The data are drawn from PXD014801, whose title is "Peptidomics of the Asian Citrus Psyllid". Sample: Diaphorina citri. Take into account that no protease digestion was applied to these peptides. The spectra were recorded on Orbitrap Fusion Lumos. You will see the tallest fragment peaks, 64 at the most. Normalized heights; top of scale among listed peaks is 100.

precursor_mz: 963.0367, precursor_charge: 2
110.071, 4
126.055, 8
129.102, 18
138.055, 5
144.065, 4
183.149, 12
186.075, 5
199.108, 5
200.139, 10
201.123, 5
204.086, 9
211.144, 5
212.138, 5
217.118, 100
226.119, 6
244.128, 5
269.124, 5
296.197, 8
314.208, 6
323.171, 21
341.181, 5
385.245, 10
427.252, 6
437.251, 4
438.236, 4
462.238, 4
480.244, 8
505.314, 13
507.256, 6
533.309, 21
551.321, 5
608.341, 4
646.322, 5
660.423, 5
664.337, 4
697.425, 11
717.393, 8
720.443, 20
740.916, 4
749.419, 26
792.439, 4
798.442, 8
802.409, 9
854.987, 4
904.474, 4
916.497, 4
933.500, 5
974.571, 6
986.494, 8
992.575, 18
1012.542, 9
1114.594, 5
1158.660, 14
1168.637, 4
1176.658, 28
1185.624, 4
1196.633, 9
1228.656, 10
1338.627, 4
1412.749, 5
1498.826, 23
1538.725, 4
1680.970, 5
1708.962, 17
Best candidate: ISIAKPSPPTPSPPQPIPT
Confidence: very strong
Modified residues: none
Calculated mass: 1924.0670 Da
Share of listed intensity explained: 67%
Bonds covered: 10 of 18
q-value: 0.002
Observed mass: 1924.059 Da
Residues whose order the peaks leave open: I1-S2, P6-S7, P8-T10, P11-S12, P13-Q15, P18-T19
What each peak is: {"internal PI-CO": 183.149, "y2-H2O": 199.108, "internal AK": 200.139, "b2": 201.123, "internal PI": 211.144, "y2": 217.118, "internal PQ": 226.119, "b3-H2O": 296.197, "b3": 314.208, "internal PPQ": 323.171, "b4": 385.245, "y4": 427.252, "internal PSPPT": 480.244, "internal PSPPQ": 507.256, "internal PPQPI": 533.309, "b7": 697.425, "b15-H2O²⁺": 740.916, "y7": 749.419, "b16²⁺": 798.442, "b17²⁺": 854.987, "y9": 933.500, "b10-H2O": 974.571, "b10": 992.575, "y11-NH3": 1114.594, "b12-H2O": 1158.660, "b12": 1176.658, "y12": 1228.656, "y14": 1412.749, "b15": 1498.826, "a17": 1680.970, "b17": 1708.962}